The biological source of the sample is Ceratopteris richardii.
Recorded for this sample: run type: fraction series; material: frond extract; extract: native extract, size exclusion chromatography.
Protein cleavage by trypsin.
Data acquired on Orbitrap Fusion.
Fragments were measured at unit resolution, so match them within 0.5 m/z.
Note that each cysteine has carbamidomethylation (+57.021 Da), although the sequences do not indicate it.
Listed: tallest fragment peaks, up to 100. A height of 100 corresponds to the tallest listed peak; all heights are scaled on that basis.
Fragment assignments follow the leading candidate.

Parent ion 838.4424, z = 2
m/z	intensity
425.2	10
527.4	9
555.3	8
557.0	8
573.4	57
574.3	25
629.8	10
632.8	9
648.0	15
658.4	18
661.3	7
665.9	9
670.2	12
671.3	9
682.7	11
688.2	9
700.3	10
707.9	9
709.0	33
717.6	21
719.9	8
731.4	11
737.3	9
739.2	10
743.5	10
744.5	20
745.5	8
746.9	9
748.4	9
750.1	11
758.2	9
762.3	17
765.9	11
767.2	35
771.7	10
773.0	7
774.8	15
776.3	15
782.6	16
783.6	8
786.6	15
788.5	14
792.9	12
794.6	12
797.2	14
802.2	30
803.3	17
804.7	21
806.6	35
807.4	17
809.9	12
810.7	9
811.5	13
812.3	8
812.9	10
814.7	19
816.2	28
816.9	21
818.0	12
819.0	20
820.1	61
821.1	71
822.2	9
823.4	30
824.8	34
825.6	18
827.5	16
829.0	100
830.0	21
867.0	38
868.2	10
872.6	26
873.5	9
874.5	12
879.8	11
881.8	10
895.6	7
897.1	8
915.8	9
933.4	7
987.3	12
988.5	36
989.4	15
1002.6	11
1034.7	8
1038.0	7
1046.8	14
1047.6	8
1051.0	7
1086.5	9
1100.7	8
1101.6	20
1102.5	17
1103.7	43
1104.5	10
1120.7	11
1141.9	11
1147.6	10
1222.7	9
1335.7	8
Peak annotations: 573.4 -> y5; 688.2 -> y6; 802.2 -> y7; 1222.7 -> y11; 1335.7 -> y12; 874.5 -> b8; 988.5 -> b9; 1103.7 -> b10; 555.3 -> y5-H2O; 1086.5 -> b10-NH3; 829.0 -> p-H2O^2+; 574.3 -> y5 isotope; 803.3 -> y7 isotope; 989.4 -> b9 isotope; 1104.5 -> b10 isotope
Peptide: NPELGHILNDPSTLR (prob. 99%)
Mods: none
Chemical formula: C72H118N22O24
Calculated mass: 1674.8689 Da
Precursor mass error: +0.8 ppm
Share of listed intensity explained: 23%
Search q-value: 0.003
Neutral mass: 1674.870 Da